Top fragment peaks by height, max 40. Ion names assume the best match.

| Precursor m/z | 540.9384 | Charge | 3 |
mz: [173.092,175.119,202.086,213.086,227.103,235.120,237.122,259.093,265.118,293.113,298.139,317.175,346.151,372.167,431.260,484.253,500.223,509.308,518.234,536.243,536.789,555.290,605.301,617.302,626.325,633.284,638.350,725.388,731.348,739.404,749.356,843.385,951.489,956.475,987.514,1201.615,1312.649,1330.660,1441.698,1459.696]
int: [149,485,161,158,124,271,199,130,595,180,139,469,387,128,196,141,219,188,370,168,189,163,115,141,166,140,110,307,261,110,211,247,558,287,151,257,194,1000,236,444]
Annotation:
509.308 y4
638.350 y5
725.388 y6
235.120 b2
536.243 b5
749.356 b7
346.151 b3-H2O
518.234 b5-H2O
617.302 b6-H2O
731.348 b7-H2O
298.139 int PEA
Ranked matches: {"HPEATVNFSEFSKK": "90%"}
Elemental formula: C73H109N19O23
Theoretical neutral mass: 1619.7944 Da
Bond coverage: 6 of 13
Observed mass: 1619.793 Da
Apparently also in the isolation window: YEEEVLAREEAER (3+), giving y1 175.119, b2 293.113, y5 633.284, y10 1201.615, y11 1330.660, y12 1459.696

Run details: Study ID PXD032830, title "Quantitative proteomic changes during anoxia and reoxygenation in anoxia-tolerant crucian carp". Sample conditions: organism: Carassius carassius. Digested with trypsin. The spectra were recorded on Q Exactive.